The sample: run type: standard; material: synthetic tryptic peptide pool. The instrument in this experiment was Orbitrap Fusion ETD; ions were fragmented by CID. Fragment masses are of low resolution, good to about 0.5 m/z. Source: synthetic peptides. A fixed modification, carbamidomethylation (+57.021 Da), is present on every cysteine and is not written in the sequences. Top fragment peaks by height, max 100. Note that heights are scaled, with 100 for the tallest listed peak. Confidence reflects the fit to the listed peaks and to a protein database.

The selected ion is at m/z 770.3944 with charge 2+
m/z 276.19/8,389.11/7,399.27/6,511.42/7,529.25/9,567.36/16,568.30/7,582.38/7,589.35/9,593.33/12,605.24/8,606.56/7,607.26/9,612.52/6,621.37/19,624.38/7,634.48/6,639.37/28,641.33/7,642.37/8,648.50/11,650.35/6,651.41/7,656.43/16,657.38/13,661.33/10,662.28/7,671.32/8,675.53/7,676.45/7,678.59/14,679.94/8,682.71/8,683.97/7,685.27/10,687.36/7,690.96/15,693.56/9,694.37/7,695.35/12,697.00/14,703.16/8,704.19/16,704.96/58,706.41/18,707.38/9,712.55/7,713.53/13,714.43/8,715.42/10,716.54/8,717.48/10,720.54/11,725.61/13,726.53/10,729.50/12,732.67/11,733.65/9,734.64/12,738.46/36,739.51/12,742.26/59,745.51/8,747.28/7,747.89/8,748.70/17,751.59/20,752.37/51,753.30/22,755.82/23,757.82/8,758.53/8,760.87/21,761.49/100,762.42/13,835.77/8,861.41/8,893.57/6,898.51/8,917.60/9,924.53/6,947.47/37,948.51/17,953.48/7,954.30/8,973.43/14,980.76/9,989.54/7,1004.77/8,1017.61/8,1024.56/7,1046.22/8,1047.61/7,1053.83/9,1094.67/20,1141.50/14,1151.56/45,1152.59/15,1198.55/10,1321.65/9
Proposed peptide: M(ox)AGLGFWGHPAGPLL
How sure: high
Not ruled out: none in contention
Modifications: oxidation on M1
Formula: C73H106N18O17S
Error: +2.5 ppm
Share of listed intensity explained: 24%
Backbone bonds with an ion: 10 of 14
Termini: one end was not made by the enzyme
Residues whose order the peaks leave open: W7-H9, P10-A11, P13-L14
Identified fragments: 399.27: y4 | 567.36: y6 | 947.47: y9 | 1094.67: y10 | 1151.56: y11 | 1321.65: y13 | 661.33: y13(2+) | 697.00: y14(2+) | 276.19: b3 | 389.11: b4 | 593.33: b6 | 973.43: b9 | 1141.50: b11 | 1198.55: b12 | 704.96: b14(2+) | 568.30: y6 isotope | 948.51: y9 isotope | 1152.59: y11 isotope